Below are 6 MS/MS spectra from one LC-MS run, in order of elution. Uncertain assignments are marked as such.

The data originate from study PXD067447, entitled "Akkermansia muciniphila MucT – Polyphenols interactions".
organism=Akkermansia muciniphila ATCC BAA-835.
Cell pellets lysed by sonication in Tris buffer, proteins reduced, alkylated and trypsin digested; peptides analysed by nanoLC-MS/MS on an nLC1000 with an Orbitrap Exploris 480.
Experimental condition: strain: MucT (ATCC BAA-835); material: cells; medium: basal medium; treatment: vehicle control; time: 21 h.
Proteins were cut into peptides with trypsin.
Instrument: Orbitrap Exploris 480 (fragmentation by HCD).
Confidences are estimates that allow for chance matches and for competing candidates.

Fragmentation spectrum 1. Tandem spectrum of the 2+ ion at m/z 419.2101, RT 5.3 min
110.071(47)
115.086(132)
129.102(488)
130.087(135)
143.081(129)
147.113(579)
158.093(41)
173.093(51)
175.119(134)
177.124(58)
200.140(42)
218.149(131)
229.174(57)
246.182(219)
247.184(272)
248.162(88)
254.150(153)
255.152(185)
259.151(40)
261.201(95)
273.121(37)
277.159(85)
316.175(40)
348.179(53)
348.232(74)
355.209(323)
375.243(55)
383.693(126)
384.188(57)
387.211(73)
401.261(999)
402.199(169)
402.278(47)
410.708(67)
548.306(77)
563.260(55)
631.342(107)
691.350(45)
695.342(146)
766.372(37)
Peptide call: AAM(ox)DSAKK (likely) / AAM(ox)ESGKK (unlikely)
Peak assignments, assuming the first:
m/z 147.113: y1
m/z 548.306: y5
m/z 695.342: y6
m/z 348.179: y6^2+
m/z 766.372: y7
m/z 383.693: y7^2+
m/z 143.081: b2
m/z 129.102: y1-H2O
m/z 130.087: y1-NH3
m/z 631.342: y6-CH4SO
m/z 316.175: y6-CH4SO^2+
m/z 115.086: a2
m/z 387.211: prec-CH4SO^2+
m/z 402.199: int. DSAK

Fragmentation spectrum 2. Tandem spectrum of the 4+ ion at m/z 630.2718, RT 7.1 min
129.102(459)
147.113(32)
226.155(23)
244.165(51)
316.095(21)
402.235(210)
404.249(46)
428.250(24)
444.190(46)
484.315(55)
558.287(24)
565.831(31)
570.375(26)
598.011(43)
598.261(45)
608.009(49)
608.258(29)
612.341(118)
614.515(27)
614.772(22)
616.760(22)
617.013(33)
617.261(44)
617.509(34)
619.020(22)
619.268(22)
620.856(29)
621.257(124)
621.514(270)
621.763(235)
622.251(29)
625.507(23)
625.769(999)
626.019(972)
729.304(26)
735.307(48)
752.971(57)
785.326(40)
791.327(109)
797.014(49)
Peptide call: no peptide assigned

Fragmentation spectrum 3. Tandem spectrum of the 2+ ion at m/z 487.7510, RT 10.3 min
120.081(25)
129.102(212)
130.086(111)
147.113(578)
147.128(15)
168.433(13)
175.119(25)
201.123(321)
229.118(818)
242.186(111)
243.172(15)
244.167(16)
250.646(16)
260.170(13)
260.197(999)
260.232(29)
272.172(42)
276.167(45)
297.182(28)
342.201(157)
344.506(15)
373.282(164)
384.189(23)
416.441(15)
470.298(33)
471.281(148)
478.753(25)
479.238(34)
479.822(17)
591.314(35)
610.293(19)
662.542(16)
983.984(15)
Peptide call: unassigned

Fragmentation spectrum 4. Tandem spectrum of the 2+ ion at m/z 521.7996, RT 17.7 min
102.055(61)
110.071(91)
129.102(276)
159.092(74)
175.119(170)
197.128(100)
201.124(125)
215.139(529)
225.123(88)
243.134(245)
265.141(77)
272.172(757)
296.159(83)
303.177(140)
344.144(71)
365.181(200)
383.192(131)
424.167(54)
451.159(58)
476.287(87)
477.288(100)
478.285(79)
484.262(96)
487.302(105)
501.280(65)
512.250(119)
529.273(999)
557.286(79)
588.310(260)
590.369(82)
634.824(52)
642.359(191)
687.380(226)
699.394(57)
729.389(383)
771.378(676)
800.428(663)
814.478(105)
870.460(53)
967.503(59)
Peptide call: ELIVSGTPAR (probable)
Matched intensity: 21%
Source protein: ADP-dependent (S)-NAD(P)H-hydrate dehydratase (nnrD, B2URH2)
Protein positions: 15-24
Species: Akkermansia muciniphila
Peak assignments:
m/z 175.119: y1
m/z 501.280: y5
m/z 588.310: y6
m/z 687.380: y7
m/z 243.134: b2
m/z 225.123: b2-H2O
m/z 102.055: a1
m/z 215.139: a2
Apparently also in the isolation window: ELASLPEQR (2+, m/z 521.78): y2 303.177, y4 529.273, y5 642.359, y6 729.389, y7 800.428

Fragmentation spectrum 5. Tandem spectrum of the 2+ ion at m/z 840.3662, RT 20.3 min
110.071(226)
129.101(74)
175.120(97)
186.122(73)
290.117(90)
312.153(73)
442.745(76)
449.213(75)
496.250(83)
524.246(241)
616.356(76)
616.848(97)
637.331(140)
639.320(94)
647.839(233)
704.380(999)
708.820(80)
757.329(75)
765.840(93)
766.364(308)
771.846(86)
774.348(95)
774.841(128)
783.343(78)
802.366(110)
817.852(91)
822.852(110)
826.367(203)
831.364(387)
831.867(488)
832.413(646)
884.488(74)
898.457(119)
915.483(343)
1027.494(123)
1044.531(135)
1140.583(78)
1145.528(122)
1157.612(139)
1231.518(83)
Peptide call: no peptide assigned
Several fragments fit a peptide of similar m/z: ASDIHIEPMENRLR (2+, m/z 840.93): y1 175.120, b5 524.246, b6 637.331, y7 915.483, y8 1044.531, y9 1157.612

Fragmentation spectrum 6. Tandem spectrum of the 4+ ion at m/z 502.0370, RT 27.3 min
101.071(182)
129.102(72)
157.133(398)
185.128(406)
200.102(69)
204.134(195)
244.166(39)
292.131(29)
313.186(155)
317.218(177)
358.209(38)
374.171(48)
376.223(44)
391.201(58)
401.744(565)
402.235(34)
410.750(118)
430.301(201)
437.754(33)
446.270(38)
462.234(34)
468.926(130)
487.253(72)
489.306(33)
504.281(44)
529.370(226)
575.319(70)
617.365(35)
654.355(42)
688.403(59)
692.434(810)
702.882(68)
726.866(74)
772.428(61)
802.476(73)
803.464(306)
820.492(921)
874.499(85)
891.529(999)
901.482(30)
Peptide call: unassigned
Several fragments fit a peptide of similar m/z: IAQYVLLGK (2+, m/z 502.81): b2 185.128, y2 204.134, b3 313.186, y3 317.218, y4 430.301, y5 529.370, b5 575.319, b6 688.403, y6 692.434, y7 820.492, y8 891.529